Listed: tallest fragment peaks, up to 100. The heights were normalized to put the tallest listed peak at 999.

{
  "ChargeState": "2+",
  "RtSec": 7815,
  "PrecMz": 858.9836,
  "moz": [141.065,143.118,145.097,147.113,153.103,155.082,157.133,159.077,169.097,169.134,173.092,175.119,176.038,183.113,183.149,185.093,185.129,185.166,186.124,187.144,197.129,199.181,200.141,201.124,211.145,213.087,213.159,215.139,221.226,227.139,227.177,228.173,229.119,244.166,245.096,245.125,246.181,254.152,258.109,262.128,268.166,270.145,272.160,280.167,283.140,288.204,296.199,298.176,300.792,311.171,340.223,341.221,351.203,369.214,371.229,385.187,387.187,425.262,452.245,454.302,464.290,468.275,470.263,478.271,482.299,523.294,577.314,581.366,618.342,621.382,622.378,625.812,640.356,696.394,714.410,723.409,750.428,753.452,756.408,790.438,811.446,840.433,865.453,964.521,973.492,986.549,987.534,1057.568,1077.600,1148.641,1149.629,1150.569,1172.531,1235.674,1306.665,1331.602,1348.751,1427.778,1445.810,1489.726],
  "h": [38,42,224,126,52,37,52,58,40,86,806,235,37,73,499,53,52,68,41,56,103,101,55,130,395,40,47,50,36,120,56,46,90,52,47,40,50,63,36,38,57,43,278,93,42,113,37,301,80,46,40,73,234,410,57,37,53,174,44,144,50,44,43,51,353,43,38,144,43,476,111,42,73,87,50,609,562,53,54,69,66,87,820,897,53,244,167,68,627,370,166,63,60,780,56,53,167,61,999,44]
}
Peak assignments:
1445.81,y13
964.52,y8
865.45,y7
173.09,b2
1235.67,y11
1077.60,y9
723.41,y13 2+
750.43,y6
183.15,int. PL-CO
621.38,y5
369.21,b4
211.15,int. PL
1148.64,y10
482.30,b5
298.18,int. PLS
272.16,b3
175.12,y1
351.20,b4-H2O
145.10,a2
425.26,y3
1348.75,y12
454.30,a5
581.37,int. PLSALV
201.12,int. LS
288.20,y2
197.13,int. VP
280.17,int. PLS-H2O
169.13,int. VP-CO
183.11,int. LS-H2O
185.17,int. LV-CO
254.15,b3-H2O
159.08,int. SA
268.17,int. AVP
371.23,int. SALV
753.45,b8
244.17,a3
185.13,int. AL
157.13,int. AL-CO
714.41,y13-H2O 2+
464.29,b5-H2O
213.16,int. LV
618.34,y11 2+
141.07,int. SA-H2O
155.08,b2-H2O
Putative peptide: TAVPLSALVDEPVHIR
Match probability: 99%
Modifications: none | Mass error: -2.5 ppm | Observed mass: 1715.953 Da | Peptide ends: one end was not made by the enzyme | Order not shown by the fragments: T1-A2, P12-V13

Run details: Organism(s): Rattus norvegicus. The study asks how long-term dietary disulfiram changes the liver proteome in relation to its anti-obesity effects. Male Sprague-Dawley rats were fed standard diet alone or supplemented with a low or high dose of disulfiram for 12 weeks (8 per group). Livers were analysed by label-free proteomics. Conditions of this sample: strain: Sprague-Dawley; material: liver; treatment: none (standard diet alone); dose: 0 mg/kg body weight; medium: standard diet; time: 12 weeks. Digest: trypsin. MS/MS on Q Exactive, fragmentation by HCD.